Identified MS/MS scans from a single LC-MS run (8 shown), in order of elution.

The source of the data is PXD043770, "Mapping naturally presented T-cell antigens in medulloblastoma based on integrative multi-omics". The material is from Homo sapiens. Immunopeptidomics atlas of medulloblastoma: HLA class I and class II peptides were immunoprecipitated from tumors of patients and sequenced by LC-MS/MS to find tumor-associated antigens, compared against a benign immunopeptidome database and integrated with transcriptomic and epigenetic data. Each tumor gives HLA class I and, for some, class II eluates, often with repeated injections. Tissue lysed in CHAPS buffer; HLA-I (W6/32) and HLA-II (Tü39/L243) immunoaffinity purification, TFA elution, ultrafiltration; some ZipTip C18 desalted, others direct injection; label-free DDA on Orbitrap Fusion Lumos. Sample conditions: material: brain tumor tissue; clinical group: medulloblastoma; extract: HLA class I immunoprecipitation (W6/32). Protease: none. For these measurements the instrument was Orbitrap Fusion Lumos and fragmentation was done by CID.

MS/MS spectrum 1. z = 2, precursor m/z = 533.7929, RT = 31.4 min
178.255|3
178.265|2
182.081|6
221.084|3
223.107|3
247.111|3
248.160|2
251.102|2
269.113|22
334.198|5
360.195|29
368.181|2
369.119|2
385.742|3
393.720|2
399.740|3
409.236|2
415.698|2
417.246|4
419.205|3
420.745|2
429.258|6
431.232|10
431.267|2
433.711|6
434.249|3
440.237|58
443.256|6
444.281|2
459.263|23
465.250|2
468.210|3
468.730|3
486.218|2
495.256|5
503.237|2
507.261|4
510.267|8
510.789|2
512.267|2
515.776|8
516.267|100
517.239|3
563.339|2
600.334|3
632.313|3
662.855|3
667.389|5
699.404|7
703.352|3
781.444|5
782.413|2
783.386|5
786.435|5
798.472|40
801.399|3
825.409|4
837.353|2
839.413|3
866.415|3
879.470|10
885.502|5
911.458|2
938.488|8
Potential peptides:
* KVKEDVVSY (prob. 99%)
Matched peaks:
y(1) +Y: 182.081
y(2) +S: 269.113
y(3) +V: 368.181
y(7): 839.413
y(8) +V: 938.488
b(5): 600.334
b(6) +V: 699.404
b(7) +V: 798.472
b(7)++: 399.740
b(8) +S: 885.502
b(8)++: 443.256
y(2)-H2O: 251.102
b(7)-NH3: 781.444
b(8)-H2O++: 434.249

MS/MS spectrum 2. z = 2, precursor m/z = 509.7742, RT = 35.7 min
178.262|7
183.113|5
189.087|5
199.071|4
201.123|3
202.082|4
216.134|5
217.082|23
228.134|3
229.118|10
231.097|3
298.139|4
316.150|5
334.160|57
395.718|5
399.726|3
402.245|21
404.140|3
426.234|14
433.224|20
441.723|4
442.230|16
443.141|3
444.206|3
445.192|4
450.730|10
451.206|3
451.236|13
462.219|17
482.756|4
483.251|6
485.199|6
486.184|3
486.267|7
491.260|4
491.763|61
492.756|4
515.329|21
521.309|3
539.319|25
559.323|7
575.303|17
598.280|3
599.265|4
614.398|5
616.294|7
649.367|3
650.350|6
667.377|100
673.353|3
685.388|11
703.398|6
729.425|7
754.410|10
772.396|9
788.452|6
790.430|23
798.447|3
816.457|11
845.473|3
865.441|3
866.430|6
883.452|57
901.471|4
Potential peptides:
* EVSKLQSEV (prob. 99%)
Matched peaks:
y(3) +SEV: 334.160
y(4) +Q: 462.219
y(5) +L: 575.303
y(6) +K: 703.398
y(7) +S: 790.430
y(7)++: 395.718
b(2) +EV: 229.118
b(3) +S: 316.150
b(6) +KLQ: 685.388
b(8)++ +SE: 451.236
y(4)-H2O: 444.206
y(4)-NH3: 445.192
b(3)-H2O: 298.139
b(4)-H2O: 426.234
b(5)-H2O: 539.319
b(6)-H2O: 667.377
b(7)-H2O: 754.410
b(8)-H2O: 883.452
b(8)-H2O++: 442.230
a(2): 201.123
SE-CO internal: 189.087
SE-H2O internal: 199.071
SK internal: 216.134
SE internal: 217.082
Probable co-eluting peptide: SNSDVIRQV (2+), giving b(2) 202.082, y(3) 402.245, b(4) 404.140, y(4) 515.329, y(5) 614.398, b(6) 616.294, y(6) 729.425, b(7) 772.396, y(7) 816.457

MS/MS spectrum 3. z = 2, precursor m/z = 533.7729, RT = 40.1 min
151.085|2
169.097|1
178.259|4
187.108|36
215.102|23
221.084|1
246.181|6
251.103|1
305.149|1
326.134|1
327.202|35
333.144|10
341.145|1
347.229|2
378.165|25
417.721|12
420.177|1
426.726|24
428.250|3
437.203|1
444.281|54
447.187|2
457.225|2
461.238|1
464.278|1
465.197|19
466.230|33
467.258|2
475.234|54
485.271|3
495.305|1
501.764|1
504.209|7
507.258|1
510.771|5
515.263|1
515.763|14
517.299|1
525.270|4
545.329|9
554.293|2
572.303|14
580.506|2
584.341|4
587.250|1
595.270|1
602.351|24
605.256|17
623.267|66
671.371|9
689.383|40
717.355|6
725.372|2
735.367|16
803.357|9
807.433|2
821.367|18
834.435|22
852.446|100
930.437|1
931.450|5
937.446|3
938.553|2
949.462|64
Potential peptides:
* DVYSGTPTKV (prob. 99%)
Matched peaks:
y(2) +KV: 246.181
y(3) +T: 347.229
y(4) +P: 444.281
y(5) +T: 545.329
y(6) +G: 602.351
y(7) +S: 689.383
y(8) +Y: 852.446
y(8)++: 426.726
b(2) +DV: 215.102
b(3) +Y: 378.165
b(4) +S: 465.197
b(6) +GT: 623.267
b(8) +PT: 821.367
b(9) +K: 949.462
b(9)++: 475.234
y(6)-H2O: 584.341
y(7)-H2O: 671.371
y(8)-H2O: 834.435
y(8)-H2O++: 417.721
y(9)-H2O++: 467.258
b(4)-H2O: 447.187
b(5)-H2O: 504.209
b(6)-H2O: 605.256
b(8)-H2O: 803.357
b(9)-H2O: 931.450
b(9)-H2O++: 466.230
a(2): 187.108
a(4): 437.203
a(6): 595.270
YS internal: 251.103
PTK internal: 327.202
TPTK internal: 428.250

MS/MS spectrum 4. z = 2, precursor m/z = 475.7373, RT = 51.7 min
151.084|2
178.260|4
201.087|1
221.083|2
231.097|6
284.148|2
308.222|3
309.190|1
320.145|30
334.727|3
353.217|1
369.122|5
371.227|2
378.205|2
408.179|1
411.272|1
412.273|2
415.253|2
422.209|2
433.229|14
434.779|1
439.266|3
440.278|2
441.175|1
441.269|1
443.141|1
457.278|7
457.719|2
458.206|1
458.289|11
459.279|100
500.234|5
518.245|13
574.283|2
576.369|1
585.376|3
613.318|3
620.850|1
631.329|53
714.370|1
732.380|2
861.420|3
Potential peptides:
* DTSTIITEA (prob. 99%)
Matched peaks:
y(3) +TEA: 320.145
y(4) +I: 433.229
b(5): 518.245
b(6) +I: 631.329
b(7) +T: 732.380
b(8) +E: 861.420
y(2)-H2O: 201.087
b(5)-H2O: 500.234
b(6)-H2O: 613.318
b(7)-H2O: 714.370
TE internal: 231.097
STII internal: 415.253

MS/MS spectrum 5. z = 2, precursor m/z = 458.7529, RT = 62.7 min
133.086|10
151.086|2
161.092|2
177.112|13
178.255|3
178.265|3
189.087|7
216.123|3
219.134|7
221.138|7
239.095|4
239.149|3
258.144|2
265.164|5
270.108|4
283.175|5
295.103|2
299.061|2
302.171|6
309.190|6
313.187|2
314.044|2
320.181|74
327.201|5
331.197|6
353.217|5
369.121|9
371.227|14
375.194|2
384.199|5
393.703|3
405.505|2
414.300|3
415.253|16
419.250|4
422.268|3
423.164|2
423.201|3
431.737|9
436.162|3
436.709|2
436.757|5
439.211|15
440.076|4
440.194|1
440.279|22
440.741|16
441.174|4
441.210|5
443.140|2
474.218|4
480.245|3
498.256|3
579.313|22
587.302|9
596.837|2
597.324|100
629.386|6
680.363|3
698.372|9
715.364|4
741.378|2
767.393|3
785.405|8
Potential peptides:
* EASPLVTSI (prob. 99%)
Matched peaks:
y(2) +SI: 219.134
y(3) +T: 320.181
y(4) +V: 419.250
y(6) +PL: 629.386
b(5): 498.256
b(6) +V: 597.324
b(7) +T: 698.372
b(8) +S: 785.405
y(3)-H2O: 302.171
b(3)-H2O: 270.108
b(5)-H2O: 480.245
b(6)-H2O: 579.313
b(7)-H2O: 680.363
b(8)-H2O: 767.393
TS-CO internal: 161.092
TS internal: 189.087

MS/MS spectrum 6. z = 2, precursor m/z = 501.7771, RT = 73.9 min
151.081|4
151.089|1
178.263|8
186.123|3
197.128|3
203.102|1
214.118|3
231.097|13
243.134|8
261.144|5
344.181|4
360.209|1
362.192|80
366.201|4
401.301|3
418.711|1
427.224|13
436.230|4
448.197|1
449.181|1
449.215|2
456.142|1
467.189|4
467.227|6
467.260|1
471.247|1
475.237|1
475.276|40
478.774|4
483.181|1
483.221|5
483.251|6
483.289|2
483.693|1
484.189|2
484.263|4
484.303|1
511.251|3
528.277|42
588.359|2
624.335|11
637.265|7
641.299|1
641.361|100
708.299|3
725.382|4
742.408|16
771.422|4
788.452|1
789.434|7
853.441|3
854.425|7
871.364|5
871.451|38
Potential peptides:
* NVSNIITEI (prob. 99%)
Matched peaks:
y(2) +EI: 261.144
y(3) +T: 362.192
y(4) +I: 475.276
y(5) +I: 588.359
y(7) +SN: 789.434
b(2) +NV: 214.118
b(5) +SNI: 528.277
b(6) +I: 641.361
b(7) +T: 742.408
b(8) +E: 871.451
y(2)-H2O: 243.134
y(3)-H2O: 344.181
y(7)-H2O: 771.422
b(5)-NH3: 511.251
b(6)-NH3: 624.335
b(7)-NH3: 725.382
b(8)-H2O: 853.441
b(8)-NH3: 854.425
a(2): 186.123
TE-CO internal: 203.102
TE internal: 231.097

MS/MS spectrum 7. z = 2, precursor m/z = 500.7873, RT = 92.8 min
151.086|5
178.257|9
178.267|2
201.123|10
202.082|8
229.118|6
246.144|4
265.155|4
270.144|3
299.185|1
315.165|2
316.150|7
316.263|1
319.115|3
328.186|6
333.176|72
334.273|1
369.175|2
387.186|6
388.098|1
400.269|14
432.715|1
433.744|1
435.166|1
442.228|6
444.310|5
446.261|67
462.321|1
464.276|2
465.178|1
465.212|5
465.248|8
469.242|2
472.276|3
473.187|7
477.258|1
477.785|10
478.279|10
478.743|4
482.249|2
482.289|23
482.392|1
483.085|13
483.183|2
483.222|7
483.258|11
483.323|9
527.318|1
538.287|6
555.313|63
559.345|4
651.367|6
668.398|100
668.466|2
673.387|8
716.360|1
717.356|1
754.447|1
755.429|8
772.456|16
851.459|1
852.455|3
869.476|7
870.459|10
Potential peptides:
* DIVNIISNI (prob. 99%)
Matched peaks:
y(2) +NI: 246.144
y(3) +S: 333.176
y(4) +I: 446.261
y(5) +I: 559.345
y(6) +N: 673.387
y(7) +V: 772.456
b(2) +DI: 229.118
b(3) +V: 328.186
b(4) +N: 442.228
b(5) +I: 555.313
b(6) +I: 668.398
b(7) +S: 755.429
b(8) +N: 869.476
y(3)-H2O: 315.165
y(3)-NH3: 316.150
y(7)-H2O: 754.447
b(5)-NH3: 538.287
b(6)-NH3: 651.367
b(8)-H2O: 851.459
a(2): 201.123
a(5): 527.318
SN internal: 202.082

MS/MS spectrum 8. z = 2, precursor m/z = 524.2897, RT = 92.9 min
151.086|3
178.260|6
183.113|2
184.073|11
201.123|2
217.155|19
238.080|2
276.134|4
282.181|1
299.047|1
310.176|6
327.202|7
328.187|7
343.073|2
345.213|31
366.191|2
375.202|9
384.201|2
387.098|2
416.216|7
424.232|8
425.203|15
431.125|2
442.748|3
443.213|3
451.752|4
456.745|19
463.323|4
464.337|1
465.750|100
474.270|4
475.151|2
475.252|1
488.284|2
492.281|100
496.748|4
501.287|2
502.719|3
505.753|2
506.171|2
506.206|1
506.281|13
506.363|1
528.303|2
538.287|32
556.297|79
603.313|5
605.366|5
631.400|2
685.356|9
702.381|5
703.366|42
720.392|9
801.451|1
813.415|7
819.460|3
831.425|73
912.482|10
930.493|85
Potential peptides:
* EVVDIFQVV (prob. 99%)
Matched peaks:
y(2) +VV: 217.155
y(3) +Q: 345.213
y(4) +F: 492.281
y(5) +I: 605.366
y(6) +D: 720.392
y(7) +V: 819.460
b(3) +EVV: 328.187
b(4) +D: 443.213
b(5) +I: 556.297
b(6) +F: 703.366
b(7) +Q: 831.425
b(8) +V: 930.493
y(3)-H2O: 327.202
y(4)-H2O: 474.270
y(4)-NH3: 475.252
y(6)-H2O: 702.381
y(7)-H2O: 801.451
b(3)-H2O: 310.176
b(4)-H2O: 425.203
b(5)-H2O: 538.287
b(6)-H2O: 685.356
b(7)-H2O: 813.415
b(8)-H2O: 912.482
a(2): 201.123
a(5): 528.303
FQ internal: 276.134
FQV internal: 375.202
IFQV internal: 488.284